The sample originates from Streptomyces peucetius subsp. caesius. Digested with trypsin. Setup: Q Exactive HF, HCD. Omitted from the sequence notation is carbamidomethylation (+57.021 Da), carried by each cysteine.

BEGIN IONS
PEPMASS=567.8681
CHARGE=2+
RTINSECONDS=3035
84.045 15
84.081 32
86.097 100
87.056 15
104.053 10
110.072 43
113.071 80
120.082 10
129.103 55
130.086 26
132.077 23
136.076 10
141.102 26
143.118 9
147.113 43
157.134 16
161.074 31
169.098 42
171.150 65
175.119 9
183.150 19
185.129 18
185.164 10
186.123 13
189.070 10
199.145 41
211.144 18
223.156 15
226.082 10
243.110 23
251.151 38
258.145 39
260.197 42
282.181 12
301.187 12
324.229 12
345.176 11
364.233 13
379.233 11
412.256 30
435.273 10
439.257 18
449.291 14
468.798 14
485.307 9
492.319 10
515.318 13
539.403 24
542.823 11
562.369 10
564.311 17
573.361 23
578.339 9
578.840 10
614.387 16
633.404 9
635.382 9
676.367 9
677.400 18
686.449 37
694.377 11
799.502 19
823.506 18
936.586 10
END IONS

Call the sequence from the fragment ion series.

Precursor m/z 567.8681 at 2+ works out to 1133.722 Da neutral mass.

We read the y series from the C-terminus, starting from water plus a proton (19.018):
y1 147.113: +128.095 = K
y2 260.197: +113.084 = L/I
y 573.361: +313.164 = an open gap
y 686.449: +113.088 = L/I
y 823.506: +137.057 = H
y 936.586: +113.080 = L/I
Between the last y ion and the whole peptide (MH+): 198.14 = tentatively V + V

Reading from the N-terminal end, the b series starts at a proton (1.007):
b2 199.145: +198.138 = tentatively V + V
b4 449.291: +250.146 = possibly H + L/I
b5 562.369: +113.078 = L/I
b6 633.404: +71.035 = A

Across the two ladders, b 633.404 to the complement of y 260.197: 242.14 = possibly E + L/I, or K + N

From these steps alone: {198.138}LHLA{242.14}LK. Mass does not tell L from I, so L stands for either.

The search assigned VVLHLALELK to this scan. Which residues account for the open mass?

198.138 Da is VV, whose residues add up to 198.137.
242.14 Da is LE, whose residues add up to 242.127.
Its calculated mass is 1133.717 Da, and the precursor gives 1133.722.

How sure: very strong
Peak identities: 84.045 [Imm-E-H2O]; 84.081 [Imm-K-NH3]; 86.097 [Imm-L/I]; 110.072 [Imm-H]; 129.103 [y1-H2O]; 130.086 [y1-NH3]; 147.113 [y1]; 171.150 [a2]; 199.145 [b2]; 260.197 [y2]; 364.233 [int. LHL]; 412.256 [y7++]; 435.273 [int. LHLA]; 449.291 [b4]; 468.798 [y8++]; 562.369 [b5]; 573.361 [y5]; 633.404 [b6]; 686.449 [y6]; 823.506 [y7]; 936.586 [y8]